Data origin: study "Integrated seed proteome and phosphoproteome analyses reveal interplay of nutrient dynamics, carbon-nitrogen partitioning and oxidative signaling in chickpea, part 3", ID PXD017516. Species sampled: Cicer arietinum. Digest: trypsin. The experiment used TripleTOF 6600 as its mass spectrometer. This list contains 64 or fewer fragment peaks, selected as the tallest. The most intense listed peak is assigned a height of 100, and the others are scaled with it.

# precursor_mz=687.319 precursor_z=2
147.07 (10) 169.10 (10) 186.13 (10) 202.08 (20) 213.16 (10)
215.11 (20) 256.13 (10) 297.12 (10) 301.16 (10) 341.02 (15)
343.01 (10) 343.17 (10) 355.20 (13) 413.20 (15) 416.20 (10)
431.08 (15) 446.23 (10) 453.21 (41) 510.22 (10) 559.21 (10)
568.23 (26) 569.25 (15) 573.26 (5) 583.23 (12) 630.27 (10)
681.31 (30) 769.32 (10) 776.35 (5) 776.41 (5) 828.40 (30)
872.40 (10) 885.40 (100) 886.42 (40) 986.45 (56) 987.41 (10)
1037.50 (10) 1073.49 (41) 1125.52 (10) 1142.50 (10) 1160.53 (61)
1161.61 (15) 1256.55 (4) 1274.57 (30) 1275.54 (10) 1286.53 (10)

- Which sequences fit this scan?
  VNSSTGFIDYDR (confidence 99%)

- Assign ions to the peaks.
  186.13: a2, 301.16: b3, 453.21: y3, 568.23: y4, 681.31: y5, 828.40: y6, 885.40: y7, 986.45: y8, 1073.49: y9, 1142.50: y10-H2O, 1160.53: y10, 1256.55: y11-H2O, 1274.57: y11

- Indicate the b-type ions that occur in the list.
  b3.